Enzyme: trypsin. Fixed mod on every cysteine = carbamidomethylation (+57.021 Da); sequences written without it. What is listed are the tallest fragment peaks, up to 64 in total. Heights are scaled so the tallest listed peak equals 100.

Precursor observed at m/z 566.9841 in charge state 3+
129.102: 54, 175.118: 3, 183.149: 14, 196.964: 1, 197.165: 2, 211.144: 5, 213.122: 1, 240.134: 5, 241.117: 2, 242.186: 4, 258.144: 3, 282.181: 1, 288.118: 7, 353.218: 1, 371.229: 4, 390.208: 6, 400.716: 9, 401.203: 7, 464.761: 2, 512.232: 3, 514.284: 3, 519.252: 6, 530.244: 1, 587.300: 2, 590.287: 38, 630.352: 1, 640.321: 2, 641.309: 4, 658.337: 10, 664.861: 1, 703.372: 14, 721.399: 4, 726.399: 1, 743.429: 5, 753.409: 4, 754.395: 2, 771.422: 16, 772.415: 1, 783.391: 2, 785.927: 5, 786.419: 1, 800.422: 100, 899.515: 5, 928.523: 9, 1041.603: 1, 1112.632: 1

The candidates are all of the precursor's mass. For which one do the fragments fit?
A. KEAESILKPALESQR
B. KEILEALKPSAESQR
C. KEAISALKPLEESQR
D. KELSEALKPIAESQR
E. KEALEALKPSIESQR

KELSEALKPIAESQR, labeled D. Ion matches (b and y): 15 for A, 9 for B, 6 for C, 20 for D and 6 for E.

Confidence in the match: 0.99
Explained peaks: y7 800.42, y5 590.29, b7 771.42, y6 703.37, int. PI-CO 183.15, b6 658.34, y7++ 400.72, y8 928.52, int. LSEA 401.20, int. SEA 288.12, y4 519.25, y3 390.21, int. PI 211.14, b8 899.52, b2-H2O 240.13, a7 743.43, y14++ 785.93, y13++ 721.40, b7-H2O 753.41, b6-NH3 641.31, int. LK 242.19, b3 371.23, b2 258.14, y1 175.12, y7-NH3 783.39, y8++ 464.76, b6-H2O 640.32, b2-NH3 241.12, b5 587.30, b7-NH3 754.40, y12++ 664.86, y9 1041.60, int. PIA 282.18, y10 1112.63, b3-H2O 353.22